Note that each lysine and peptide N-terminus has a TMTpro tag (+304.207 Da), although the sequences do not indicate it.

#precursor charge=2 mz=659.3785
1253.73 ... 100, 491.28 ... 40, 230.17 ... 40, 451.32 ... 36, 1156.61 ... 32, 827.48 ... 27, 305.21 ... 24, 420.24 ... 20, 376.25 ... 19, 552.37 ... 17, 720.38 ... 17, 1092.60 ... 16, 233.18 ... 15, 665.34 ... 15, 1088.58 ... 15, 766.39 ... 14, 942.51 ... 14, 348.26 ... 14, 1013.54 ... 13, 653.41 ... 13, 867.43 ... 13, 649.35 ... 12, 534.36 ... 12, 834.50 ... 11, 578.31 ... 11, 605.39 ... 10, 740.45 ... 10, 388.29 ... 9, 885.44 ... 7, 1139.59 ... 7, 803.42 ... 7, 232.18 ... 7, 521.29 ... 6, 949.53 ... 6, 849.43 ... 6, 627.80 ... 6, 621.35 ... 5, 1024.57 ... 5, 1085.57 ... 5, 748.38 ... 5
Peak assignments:
451.32  y1 +K
552.37  y2 +T
653.41  y3 +T
740.45  y4 +S
827.48  y5 +S
942.51  y6 +D
376.25  b1 +A
491.28  b2 +D
578.31  b3 +S
665.34  b4 +S
766.39  b5 +T
867.43  b6 +T
534.36  y2-H2O
748.38  b5-H2O
849.43  b6-H2O
348.26  a1
305.21  intact tag
Candidate peptides:
1. ADSSTTK: confident
Modifications: only the fixed ones; Theoretical neutral mass: 1316.7433 Da; Share of listed intensity explained: 44%; Bond coverage: 6 of 6; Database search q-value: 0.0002; Protein's organism: Mus musculus

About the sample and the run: Taxon: Mus musculus. Sample details: strain: C57BL/6J; genotype: wild type; mixed in run: ages 6, 15, 24 and 30 months. Proteolysis: trypsin. Instrument: Orbitrap Fusion Lumos.